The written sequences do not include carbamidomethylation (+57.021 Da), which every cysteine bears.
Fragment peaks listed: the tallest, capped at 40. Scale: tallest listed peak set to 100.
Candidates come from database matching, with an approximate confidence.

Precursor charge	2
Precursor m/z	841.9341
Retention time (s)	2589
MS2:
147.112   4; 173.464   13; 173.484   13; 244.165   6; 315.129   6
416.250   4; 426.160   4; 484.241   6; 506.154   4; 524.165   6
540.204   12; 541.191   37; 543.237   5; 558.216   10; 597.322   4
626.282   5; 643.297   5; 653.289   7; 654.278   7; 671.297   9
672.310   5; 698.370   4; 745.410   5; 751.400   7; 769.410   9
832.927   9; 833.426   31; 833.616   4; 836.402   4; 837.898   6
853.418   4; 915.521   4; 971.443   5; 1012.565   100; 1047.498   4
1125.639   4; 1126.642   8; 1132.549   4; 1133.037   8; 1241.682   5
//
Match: QGEQDIPGLTDITAPK - confident, 99%
Modified residues: none
Formula: C72H119N19O27
Calculated monoisotopic mass: 1681.8523 Da
Error: +0.8 ppm
Matched intensity: 68%
Bonds covered: 8 of 15
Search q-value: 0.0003
Protein: 40S ribosomal protein S6 (rps6a, B6K590)
Location: 116-131
Interpreted peaks:
147.112 → y1+ +K
244.165 → y2+ +P
416.250 → y4+ +TA
745.410 → y7+ +TDI
915.521 → y9+ +GL
1012.565 → y10+ +P
1125.639 → y11+ +I
315.129 → b3+ +QGE
558.216 → b5+ +QD
671.297 → b6+ +I
426.160 → b4-NH3+
540.204 → b5-H2O+
541.191 → b5-NH3+
653.289 → b6-H2O+
654.278 → b6-NH3+
832.927 → precursor-H2O++
833.426 → precursor-NH3++
484.241 → internal PGLTD
597.322 → internal PGLTDI

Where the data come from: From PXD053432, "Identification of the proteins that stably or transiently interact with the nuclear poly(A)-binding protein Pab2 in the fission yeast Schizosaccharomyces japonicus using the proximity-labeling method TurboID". The sample comes from Schizosaccharomyces japonicus. Sample conditions: material: vegetative cells; genotype: Pab2-TurboID fusion; treatment: bait: Pab2-TurboID proximity labeling; extract: streptavidin enrichment of biotinylated proteins. Proteins were digested with trypsin. The peptide ions were fragmented by HCD; the mass spectrometer was Orbitrap Fusion.